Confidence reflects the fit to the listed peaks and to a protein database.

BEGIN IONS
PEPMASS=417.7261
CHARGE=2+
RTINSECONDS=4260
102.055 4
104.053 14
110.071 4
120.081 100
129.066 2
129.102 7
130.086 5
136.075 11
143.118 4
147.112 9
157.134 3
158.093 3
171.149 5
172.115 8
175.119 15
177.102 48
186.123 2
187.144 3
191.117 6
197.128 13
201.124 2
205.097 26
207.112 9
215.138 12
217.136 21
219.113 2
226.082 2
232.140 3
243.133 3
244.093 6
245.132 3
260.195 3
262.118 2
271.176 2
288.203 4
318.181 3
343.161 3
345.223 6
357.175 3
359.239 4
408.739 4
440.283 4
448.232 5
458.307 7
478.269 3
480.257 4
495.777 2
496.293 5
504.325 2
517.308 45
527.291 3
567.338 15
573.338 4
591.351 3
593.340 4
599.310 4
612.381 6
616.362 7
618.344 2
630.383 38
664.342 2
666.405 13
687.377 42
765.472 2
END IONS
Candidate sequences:
* FGGDLLGR - 99%
PTMs: none | Elemental formula: C37H59N11O11 | Monoisotopic mass: 833.4396 Da | Mass error: -2.3 ppm | Share of listed intensity explained: 42% | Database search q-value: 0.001 | Measured neutral mass: 833.438 Da | Order not shown by the fragments: none
Marked peaks: 120.08 (imm(F)) | 158.09 (y1-NH3) | 175.12 (y1) | 177.10 (a2) | 205.10 (b2) | 232.14 (y2) | 262.12 (b3) | 343.16 (internal GGDL) | 345.22 (y3) | 458.31 (y4) | 573.34 (y5) | 687.38 (y7)
Likely also present: MIENVVAHLAR (3+, m/z 418.23): 245.13 (b2) | 359.24 (y3) | 567.34 (y5) | 666.41 (y6) | 765.47 (y7)

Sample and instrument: Digestion enzyme: trypsin. Which instrument and fragmentation? Orbitrap Exploris 480 and HCD.